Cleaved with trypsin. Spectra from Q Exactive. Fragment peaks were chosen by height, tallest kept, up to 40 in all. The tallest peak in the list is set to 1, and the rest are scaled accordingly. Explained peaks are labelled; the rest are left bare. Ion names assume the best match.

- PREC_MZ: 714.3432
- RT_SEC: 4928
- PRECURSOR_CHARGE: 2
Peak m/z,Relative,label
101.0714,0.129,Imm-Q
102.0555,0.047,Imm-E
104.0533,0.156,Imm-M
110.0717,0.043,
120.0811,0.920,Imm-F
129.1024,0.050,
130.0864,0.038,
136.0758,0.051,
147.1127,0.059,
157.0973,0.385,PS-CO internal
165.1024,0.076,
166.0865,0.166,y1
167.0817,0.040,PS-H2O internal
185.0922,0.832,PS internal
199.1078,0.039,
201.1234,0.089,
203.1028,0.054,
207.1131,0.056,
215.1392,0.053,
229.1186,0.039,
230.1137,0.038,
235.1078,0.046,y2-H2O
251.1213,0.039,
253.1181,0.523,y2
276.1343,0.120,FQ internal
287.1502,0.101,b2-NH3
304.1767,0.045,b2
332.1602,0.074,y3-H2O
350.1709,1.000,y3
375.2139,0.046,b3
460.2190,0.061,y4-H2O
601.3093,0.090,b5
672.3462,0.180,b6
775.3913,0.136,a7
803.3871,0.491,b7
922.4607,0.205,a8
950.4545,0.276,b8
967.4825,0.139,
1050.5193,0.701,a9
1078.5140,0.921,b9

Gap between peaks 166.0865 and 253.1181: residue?
Gap 87.0316: serine (S), residue mass 87.0320.

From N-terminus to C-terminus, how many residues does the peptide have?
12 residues long.

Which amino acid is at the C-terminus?
Phenylalanine, symbol F.

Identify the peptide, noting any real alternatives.
FRAPEAMFQPSF
ID confidence: confident

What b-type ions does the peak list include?
b2, b3, b5, b6, b7, b8 and b9.

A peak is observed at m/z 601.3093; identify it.
m/z 601.3093, ion b5, the first 5 residues (FRAPE), charge 1+.

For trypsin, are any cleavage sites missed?
Missed cleavages: 1; C-terminal to R2.

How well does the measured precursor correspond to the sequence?
+1.0 ppm, based on a calculated m/z of 714.3425.